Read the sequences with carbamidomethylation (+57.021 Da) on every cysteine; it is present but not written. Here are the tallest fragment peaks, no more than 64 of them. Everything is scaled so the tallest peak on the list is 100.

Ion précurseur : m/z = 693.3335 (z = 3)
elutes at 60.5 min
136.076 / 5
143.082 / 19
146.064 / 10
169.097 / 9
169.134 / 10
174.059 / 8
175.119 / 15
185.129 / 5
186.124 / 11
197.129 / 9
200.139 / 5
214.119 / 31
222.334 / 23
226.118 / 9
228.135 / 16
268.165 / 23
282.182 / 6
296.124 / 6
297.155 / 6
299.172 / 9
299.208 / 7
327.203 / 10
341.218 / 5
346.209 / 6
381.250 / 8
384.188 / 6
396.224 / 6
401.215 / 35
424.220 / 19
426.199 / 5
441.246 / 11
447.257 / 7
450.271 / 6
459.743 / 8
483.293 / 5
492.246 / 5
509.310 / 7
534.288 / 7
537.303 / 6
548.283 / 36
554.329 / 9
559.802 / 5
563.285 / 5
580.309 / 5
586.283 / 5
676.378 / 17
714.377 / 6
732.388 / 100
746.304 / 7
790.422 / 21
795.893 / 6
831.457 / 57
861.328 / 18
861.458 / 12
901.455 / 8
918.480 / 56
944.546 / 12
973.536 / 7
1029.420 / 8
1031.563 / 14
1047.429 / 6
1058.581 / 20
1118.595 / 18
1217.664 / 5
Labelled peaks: y1 +R 175.12; y3 +PE 401.22; y4 +F 548.28; y5 +K 676.38; y6 +N 790.42; y7 +A 861.46; y8 +G 918.48; y8 2+ 459.74; y9 +L 1031.56; y10 +S 1118.60; y10 2+ 559.80; y11 +V 1217.66; y14 2+ +EED 795.89; b1 +(ac)-M 174.06; b6 746.30; b7 +D 861.33; b9 +VS 1047.43; y3-NH3 384.19; y8-NH3 901.46; b9-H2O 1029.42; a1 146.06
Sequence: (ac)-MEGKEEDVSLGANKFPER, probability 99%
PTMs: acetylation on the N-terminus | Chemical formula: C88H140N24O32S | Monoisotopic mass: 2076.9786 Da | Precursor error: +0.0 ppm | Share of listed intensity explained: 37% | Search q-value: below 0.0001 | Observed mass: 2076.979 Da
Probably co-isolated: AAALNIVPTSTGAAK, charge 2, m/z 692.89; its peaks: b2 143.08; b3 214.12; b4 327.20; y4 346.21; b5 441.25; y5 447.26; y6 534.29; b6 554.33; y8 732.39; y9 831.46; y10 944.55; y11 1058.58

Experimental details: Species of origin: Cajanus cajan. enzyme=trypsin. Instrument = Q Exactive HF.